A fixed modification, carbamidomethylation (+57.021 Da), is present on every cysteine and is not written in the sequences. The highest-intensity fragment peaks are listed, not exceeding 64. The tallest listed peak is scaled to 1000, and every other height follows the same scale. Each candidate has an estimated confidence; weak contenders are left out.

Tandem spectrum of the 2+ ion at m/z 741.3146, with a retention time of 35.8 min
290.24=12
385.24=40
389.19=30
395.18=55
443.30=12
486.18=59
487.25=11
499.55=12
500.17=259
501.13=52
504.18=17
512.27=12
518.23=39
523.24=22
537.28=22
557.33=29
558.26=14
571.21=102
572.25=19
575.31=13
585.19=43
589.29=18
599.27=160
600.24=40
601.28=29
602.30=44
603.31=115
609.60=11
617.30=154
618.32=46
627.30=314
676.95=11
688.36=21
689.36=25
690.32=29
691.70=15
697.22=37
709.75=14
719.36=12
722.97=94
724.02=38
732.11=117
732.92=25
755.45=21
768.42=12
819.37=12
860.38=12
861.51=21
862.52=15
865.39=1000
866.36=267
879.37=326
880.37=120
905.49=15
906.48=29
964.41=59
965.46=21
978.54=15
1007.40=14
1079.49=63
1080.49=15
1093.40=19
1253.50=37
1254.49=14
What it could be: unassigned

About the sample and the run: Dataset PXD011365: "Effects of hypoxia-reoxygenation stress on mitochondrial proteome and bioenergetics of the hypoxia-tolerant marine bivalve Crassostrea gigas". The sample under study is from Magallana gigas. Sample details: material: gill mitochondria; extract: phosphoprotein-enriched mitochondrial proteins. enzyme=trypsin. Acquired with CID fragmentation. Fragment masses are of low resolution, good to about 0.5 m/z.